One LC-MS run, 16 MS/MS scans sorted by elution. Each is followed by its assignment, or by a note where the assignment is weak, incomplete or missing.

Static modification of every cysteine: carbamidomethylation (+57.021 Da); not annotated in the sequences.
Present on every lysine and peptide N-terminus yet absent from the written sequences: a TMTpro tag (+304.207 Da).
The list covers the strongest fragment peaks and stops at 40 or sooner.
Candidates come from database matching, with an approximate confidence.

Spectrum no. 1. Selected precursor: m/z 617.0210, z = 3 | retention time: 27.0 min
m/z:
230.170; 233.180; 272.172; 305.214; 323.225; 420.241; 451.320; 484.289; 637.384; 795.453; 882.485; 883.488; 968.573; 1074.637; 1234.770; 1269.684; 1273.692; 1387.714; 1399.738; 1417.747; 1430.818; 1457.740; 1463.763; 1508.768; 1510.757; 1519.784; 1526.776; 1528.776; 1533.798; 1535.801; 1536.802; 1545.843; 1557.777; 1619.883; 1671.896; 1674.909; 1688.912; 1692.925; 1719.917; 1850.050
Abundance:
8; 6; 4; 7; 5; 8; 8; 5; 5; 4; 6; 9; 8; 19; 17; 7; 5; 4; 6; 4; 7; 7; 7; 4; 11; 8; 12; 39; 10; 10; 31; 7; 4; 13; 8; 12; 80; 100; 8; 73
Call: DKN[+0.9840]SGTGEK
Confidence in the match: 85%
Competing matches: another sequence or form 15%
Explained peaks: 451.32 = y1; 420.24 = b1; 305.21 = cleaved tag; 1269.68 = b7; 882.49 = y6; 637.38 = y3; 484.29 = b3++; 795.45 = y5

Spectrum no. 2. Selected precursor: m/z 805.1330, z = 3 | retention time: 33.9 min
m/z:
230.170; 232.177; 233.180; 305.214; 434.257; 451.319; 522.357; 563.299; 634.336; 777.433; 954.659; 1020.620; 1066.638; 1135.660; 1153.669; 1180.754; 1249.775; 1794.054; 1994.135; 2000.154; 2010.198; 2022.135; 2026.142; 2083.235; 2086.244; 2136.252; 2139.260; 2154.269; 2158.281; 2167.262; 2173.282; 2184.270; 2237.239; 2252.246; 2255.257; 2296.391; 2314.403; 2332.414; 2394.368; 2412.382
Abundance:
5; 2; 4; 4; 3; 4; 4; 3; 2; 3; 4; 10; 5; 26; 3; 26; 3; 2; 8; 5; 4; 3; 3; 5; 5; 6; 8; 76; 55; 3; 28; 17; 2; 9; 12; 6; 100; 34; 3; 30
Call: EEAKS[+79.9663]PEKAK
Confidence in the match: 98%
Explained peaks: 1180.75 = y5; 1135.66 = b5-H3PO4; 1066.64 = b4; 451.32 = y1; 954.66 = y3; 522.36 = y2; 305.21 = cleaved tag; 1249.78 = y6-H3PO4; 434.26 = b1; 563.30 = b2; 1794.05 = b8-H3PO4; 634.34 = b3

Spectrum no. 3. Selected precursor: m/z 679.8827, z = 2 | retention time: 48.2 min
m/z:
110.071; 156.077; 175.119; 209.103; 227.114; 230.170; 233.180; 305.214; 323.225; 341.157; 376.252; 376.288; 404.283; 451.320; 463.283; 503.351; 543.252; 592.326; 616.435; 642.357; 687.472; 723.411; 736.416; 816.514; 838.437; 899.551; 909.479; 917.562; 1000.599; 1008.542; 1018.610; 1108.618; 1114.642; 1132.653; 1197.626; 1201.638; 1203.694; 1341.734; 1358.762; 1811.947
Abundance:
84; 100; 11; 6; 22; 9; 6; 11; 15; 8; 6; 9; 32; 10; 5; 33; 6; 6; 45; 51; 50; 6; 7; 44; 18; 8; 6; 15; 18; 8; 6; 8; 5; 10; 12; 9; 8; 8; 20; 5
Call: VVLAETTNAH
Confidence in the match: 99%
Explained peaks: 156.08 = y1; 110.07 = immonium H; 687.47 = b4; 616.44 = b3; 816.51 = b5; 503.35 = b2; 404.28 = b1; 227.11 = y2; 1358.76 = p; 1000.60 = b7-H2O; 917.56 = b6; 305.21 = cleaved tag; 1132.65 = b8; 376.29 = a1; 899.55 = b6-H2O; 1203.69 = b9; 341.16 = y3; 1018.61 = b7; 209.10 = y2-H2O; 543.25 = y5; 1114.64 = b8-H2O

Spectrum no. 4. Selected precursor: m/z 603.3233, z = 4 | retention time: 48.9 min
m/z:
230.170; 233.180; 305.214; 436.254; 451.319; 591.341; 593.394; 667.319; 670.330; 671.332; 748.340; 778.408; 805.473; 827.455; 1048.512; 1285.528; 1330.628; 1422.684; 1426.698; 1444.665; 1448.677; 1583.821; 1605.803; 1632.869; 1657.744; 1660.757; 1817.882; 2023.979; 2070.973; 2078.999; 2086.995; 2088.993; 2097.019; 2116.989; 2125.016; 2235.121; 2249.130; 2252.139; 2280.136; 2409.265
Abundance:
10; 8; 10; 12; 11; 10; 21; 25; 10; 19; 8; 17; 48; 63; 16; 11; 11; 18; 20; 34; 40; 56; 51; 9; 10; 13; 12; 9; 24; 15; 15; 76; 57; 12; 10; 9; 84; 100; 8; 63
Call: MLGGDEEKDPDAAK + a sodium ion in place of a proton (+21.982 Da) (site open)
Confidence in the match: 40%
Competing matches: another sequence or form 60%
Explained peaks: 1605.80 = b9; 805.47 = y5; 593.39 = y3; 778.41 = b5; 436.25 = b1; 1817.88 = b11; 451.32 = y1; 305.21 = cleaved tag; 1632.87 = y9

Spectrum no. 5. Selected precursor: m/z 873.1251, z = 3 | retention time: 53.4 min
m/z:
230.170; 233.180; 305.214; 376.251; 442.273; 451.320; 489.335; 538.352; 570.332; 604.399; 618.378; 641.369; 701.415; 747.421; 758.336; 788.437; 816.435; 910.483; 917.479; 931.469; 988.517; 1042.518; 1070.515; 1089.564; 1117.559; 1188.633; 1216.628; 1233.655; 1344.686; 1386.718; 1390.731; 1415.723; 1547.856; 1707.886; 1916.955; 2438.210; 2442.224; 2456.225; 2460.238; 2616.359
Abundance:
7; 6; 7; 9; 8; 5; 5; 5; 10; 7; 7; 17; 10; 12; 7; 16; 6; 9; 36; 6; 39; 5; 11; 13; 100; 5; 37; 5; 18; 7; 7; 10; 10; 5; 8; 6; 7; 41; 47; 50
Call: ALEEYCPSKDDYSK
Confidence in the match: 99%
Explained peaks: 747.42 = b4; 1070.52 = b6; 1547.86 = y8; 701.42 = y3; 910.48 = b5; 376.25 = b1; 1916.96 = b11; 618.38 = b3; 305.21 = cleaved tag; 816.44 = y4; 931.47 = y5; 451.32 = y1; 1707.89 = y9; 489.34 = b2; 1042.52 = a6; 538.35 = y2

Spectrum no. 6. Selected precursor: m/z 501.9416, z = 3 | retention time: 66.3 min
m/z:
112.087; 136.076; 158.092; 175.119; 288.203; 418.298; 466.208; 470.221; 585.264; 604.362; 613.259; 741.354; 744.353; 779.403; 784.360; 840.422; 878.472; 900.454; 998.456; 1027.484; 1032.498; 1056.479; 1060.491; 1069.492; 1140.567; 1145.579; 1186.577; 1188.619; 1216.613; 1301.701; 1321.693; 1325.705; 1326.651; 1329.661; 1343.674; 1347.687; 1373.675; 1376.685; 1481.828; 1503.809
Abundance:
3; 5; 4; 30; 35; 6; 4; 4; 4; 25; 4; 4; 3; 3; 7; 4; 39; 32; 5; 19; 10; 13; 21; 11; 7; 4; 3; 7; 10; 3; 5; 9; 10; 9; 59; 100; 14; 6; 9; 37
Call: LADVYQAELR + a sodium ion in place of a proton (+21.982 Da) (site open)
Confidence in the match: 90%
Explained peaks: 878.47 = y7; 1503.81 = p; 288.20 = y2; 175.12 = y1; 1069.49 = y9-NH3; 1216.61 = b8; 1188.62 = a8; 418.30 = b1; 136.08 = immonium Y; 998.46 = y8-NH3; 158.09 = y1-NH3; 112.09 = immonium R-NH3; 779.40 = y6

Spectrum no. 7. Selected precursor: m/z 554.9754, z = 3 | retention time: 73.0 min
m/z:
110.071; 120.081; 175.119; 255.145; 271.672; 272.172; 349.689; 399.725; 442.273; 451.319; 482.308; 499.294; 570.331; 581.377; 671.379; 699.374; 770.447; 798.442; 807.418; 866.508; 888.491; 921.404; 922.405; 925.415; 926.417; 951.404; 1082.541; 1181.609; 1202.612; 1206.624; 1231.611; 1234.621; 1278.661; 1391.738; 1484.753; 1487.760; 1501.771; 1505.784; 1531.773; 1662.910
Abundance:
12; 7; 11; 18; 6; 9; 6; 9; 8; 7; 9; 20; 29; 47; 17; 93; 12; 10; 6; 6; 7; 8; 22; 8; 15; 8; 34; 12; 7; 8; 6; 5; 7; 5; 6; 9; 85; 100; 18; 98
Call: IGGNEGIDVPIPR + a sodium ion in place of a proton (+21.982 Da) (site open)
Confidence in the match: 90%
Explained peaks: 1662.91 = p; 581.38 = y5; 1082.54 = b8; 255.15 = y2-NH3; 1181.61 = b9; 175.12 = y1; 272.17 = y2; 482.31 = y4; 888.49 = y8; 1278.66 = b10; 1391.74 = b11

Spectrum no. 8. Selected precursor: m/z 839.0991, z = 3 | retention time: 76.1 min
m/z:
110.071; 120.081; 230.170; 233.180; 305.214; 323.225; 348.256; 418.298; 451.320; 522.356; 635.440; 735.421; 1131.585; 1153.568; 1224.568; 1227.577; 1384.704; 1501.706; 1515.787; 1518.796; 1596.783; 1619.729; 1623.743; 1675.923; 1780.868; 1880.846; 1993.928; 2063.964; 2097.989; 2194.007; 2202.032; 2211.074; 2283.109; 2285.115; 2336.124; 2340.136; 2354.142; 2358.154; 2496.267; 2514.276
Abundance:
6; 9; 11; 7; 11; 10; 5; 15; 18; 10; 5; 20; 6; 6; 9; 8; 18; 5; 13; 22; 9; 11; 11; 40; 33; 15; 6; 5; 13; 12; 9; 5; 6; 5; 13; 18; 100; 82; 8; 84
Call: LSTEPSPDFSNYSEIAK + a sodium ion in place of a proton (+21.982 Da) (site open)
Confidence in the match: 90%
Explained peaks: 1780.87 = y13; 735.42 = b4; 451.32 = y1; 1880.85 = b14; 418.30 = b1; 2097.99 = y16; 305.21 = cleaved tag; 522.36 = y2; 1596.78 = y11; 120.08 = immonium F; 1153.57 = b8; 1993.93 = b15; 1501.71 = b11; 635.44 = y3

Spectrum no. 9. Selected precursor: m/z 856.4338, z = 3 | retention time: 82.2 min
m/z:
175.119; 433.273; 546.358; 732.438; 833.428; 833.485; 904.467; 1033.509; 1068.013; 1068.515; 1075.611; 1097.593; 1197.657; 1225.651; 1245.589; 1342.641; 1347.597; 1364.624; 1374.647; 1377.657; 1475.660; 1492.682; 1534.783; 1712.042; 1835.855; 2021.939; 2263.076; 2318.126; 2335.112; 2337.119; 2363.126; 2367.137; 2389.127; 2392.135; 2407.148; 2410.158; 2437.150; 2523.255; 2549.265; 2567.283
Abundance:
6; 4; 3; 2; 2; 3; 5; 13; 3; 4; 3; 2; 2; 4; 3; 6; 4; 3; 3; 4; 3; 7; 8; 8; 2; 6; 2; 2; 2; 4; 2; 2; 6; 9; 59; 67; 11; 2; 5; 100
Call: QIWTLEQPPDEAGSAAVCLR with a sodium ion in place of a proton (+21.982 Da); the site is not settled
Confidence in the match: 90%
Explained peaks: 2567.28 = p; 1033.51 = y10; 1534.78 = b10; 1342.64 = y13; 175.12 = y1; 2021.94 = y18; 904.47 = y9; 1225.65 = b7; 1068.52 = y19++ M+1; 433.27 = b1; 546.36 = b2; 1068.01 = y19++; 833.49 = b4; 1245.59 = y12; 1097.59 = b6; 1197.66 = a7; 833.43 = y8; 1835.86 = y17; 732.44 = b3; 2263.08 = b18-NH3

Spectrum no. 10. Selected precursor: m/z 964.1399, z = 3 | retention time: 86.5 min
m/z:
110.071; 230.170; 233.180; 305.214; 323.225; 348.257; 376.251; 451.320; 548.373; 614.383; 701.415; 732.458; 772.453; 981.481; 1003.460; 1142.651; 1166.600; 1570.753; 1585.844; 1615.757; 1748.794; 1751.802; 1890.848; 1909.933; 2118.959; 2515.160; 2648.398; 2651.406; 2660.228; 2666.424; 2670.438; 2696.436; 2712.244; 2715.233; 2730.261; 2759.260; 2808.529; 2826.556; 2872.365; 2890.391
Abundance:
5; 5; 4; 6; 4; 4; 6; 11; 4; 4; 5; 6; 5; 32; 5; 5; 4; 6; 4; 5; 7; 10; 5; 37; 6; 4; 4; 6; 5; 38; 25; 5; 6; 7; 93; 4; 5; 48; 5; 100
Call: ASSQSTDPLEAMAMGSVEASYK with a sodium ion in place of a proton (+21.982 Da); the site is not settled
Confidence in the match: 40%
Competing matches: another sequence or form 60%
Explained peaks: 2890.39 = p; 1909.93 = y15; 981.48 = b7; 451.32 = y1; 2118.96 = b18; 376.25 = b1; 305.21 = cleaved tag; 772.45 = y4; 1615.76 = b13; 701.42 = y3; 1890.85 = b16; 2515.16 = y21; 348.26 = a1; 614.38 = y2

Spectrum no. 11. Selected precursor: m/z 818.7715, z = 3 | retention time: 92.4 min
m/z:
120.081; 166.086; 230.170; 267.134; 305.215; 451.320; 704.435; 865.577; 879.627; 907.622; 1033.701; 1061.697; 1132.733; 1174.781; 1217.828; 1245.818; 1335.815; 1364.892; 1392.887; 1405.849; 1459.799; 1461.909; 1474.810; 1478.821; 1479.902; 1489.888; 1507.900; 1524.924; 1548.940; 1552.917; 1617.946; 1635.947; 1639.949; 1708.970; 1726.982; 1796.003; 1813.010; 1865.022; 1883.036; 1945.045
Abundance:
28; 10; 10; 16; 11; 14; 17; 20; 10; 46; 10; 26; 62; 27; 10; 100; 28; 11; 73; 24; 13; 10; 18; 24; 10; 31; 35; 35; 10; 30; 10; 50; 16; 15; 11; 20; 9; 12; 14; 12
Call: KGLPQLFCSSSCLTTF
Confidence in the match: 99%
Explained peaks: 1245.82 = b6; 1392.89 = b7; 1132.73 = b5; 907.62 = b3; 1524.92 = a8; 1552.92 = b8; 120.08 = immonium F; 1796.00 = b11-H2O; 1639.95 = b9; 267.13 = y2; 1708.97 = b10-H2O; 305.22 = cleaved tag; 1364.89 = a7; 1726.98 = b10; 879.63 = a3; 1217.83 = a6; 166.09 = y1

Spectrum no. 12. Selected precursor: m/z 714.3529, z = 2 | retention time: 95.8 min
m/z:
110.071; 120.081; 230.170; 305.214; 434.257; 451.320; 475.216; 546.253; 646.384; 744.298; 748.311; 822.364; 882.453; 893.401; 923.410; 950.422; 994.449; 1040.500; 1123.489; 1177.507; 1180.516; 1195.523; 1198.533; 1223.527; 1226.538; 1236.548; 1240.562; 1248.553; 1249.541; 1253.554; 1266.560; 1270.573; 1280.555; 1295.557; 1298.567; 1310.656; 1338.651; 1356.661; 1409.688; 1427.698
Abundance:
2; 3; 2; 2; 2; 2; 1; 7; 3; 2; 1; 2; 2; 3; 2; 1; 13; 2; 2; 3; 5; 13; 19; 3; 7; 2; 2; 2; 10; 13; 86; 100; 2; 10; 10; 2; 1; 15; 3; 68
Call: unidentified

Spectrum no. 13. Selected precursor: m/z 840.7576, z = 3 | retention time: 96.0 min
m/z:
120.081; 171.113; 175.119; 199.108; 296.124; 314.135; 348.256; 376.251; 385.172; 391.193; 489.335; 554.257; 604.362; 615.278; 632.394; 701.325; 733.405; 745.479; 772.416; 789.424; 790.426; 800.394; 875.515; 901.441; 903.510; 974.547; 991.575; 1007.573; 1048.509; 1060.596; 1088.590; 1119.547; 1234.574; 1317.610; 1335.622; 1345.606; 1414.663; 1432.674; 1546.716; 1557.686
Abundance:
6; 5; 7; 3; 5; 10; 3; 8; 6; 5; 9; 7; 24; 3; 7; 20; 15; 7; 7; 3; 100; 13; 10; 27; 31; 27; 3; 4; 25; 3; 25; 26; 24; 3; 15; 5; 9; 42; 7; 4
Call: ALDEGLANPTDAFTVFYSER
Confidence in the match: 99%
Explained peaks: 790.43 = b5; 1432.67 = y12; 903.51 = b6; 974.55 = b7; 901.44 = y7; 1119.55 = y9; 1088.59 = b8; 1048.51 = y8; 604.36 = b3; 1234.57 = y10; 701.33 = y5; 733.41 = b4; 1335.62 = y11; 800.39 = y6; 314.14 = int. PTD; 875.52 = a6; 1414.66 = y12-H2O; 489.34 = b2; 376.25 = b1; 175.12 = y1; 1546.72 = y13; 554.26 = y4; 772.42 = b5-H2O; 120.08 = immonium F; 385.17 = int. PTDA; 296.12 = int. PTD-H2O; 171.11 = int. GL; 391.19 = y3; 1060.60 = a8; 1317.61 = y11-H2O; 199.11 = int. PT; 348.26 = a1

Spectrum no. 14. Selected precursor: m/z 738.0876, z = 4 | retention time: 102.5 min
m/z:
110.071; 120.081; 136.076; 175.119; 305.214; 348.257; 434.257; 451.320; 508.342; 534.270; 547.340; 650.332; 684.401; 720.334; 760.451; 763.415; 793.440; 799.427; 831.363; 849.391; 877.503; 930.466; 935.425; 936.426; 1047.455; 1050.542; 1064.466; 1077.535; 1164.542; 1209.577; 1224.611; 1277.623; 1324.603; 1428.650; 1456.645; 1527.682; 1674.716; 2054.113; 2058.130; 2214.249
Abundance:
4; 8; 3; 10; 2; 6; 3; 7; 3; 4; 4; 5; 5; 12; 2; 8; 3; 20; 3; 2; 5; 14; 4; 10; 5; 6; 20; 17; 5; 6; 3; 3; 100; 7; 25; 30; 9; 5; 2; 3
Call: ELHDMFMDMAM[+15.9949]LVESQGEMIDR at M+1
Confidence in the match: 35%
Competing matches: ELHDMFMDM[+15.9949]AMLVESQGEMIDR at M+1 35%; ELHDMFM[+15.9949]DMAMLVESQGEMIDR at M+1 25%
These differ only in where the modification sits.
Explained peaks for the leading candidate: 799.43 = b4; 1064.47 = y9; 1077.54 = b6; 930.47 = b5; 720.33 = y6; 175.12 = y1; 936.43 = y8 M+1; 120.08 = immonium F; 684.40 = b3; 534.27 = y4; 110.07 = immonium H; 547.34 = b2; 935.43 = y8; 434.26 = b1; 831.36 = y7-NH3; 305.21 = cleaved tag

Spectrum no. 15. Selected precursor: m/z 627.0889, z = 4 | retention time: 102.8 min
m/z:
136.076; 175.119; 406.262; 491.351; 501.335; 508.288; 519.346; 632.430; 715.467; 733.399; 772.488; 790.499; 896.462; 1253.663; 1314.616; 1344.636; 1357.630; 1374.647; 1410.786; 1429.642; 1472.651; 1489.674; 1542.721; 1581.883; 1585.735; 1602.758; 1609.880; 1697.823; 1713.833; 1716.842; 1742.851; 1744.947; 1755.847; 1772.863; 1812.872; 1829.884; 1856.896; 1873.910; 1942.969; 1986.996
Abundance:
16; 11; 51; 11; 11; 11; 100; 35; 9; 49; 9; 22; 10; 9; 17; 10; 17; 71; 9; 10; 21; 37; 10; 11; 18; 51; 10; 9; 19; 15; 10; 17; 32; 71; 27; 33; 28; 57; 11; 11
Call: TLLTGLLDLQAQYPQFVSR with a calcium ion in place of two protons (+37.947 Da); the site is not settled
Confidence in the match: 90%
Explained peaks: 519.35 = b2; 1772.86 = y15; 1873.91 = y16; 406.26 = b1; 1602.76 = y13; 733.40 = y6; 1489.67 = y12; 632.43 = b3; 1755.85 = y15-NH3; 1856.90 = y16-NH3; 790.50 = b5; 1472.65 = y12-NH3; 1585.74 = y13-NH3; 136.08 = immonium Y; 508.29 = y4; 1581.88 = a12; 175.12 = y1; 501.34 = b2-H2O; 1987.00 = y17; 491.35 = a2; 896.46 = y7; 1609.88 = b12; 772.49 = b5-H2O; 1410.79 = b10; 1697.82 = y14-H2O; 715.47 = b4-H2O

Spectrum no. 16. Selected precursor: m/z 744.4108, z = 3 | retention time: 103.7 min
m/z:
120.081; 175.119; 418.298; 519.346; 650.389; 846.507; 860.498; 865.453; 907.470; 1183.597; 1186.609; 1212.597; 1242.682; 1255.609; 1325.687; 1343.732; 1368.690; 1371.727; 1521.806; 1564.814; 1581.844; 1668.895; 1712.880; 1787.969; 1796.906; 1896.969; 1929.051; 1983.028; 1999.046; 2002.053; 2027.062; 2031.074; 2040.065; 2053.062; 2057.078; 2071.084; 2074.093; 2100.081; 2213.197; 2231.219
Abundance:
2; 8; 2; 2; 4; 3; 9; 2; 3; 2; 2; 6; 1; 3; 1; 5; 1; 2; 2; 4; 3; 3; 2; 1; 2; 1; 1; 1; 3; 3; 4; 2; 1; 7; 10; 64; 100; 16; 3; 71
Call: ITMPVIFNEPLSFLQR with a sodium ion in place of a proton (+21.982 Da) (unlocalised)
Confidence in the match: 90%
Explained peaks: 2231.22 = p; 860.50 = y7; 175.12 = y1; 1343.73 = a9; 650.39 = b3; 846.51 = b5; 907.47 = y15++; 1255.61 = y10-NH3; 1668.90 = b12; 120.08 = immonium F; 1371.73 = b9; 519.35 = b2; 1712.88 = y14; 1796.91 = y15-NH3; 418.30 = b1; 1368.69 = y11-NH3; 1929.05 = b14; 2040.07 = b15-NH3

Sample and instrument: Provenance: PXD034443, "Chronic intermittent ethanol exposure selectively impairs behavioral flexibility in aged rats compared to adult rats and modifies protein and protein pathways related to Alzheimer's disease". Taxon: Rattus norvegicus. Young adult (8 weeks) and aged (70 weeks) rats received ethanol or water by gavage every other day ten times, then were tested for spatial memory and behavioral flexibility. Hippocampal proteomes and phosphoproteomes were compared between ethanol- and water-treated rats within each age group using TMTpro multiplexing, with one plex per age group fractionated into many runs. Recorded for this sample: material: hippocampus; time: aged (70 weeks old at start); tmt mix: ethanol gavage and water gavage rats; fraction: 23. Proteolysis was carried out with trypsin. Note that the instrument was Q Exactive HF.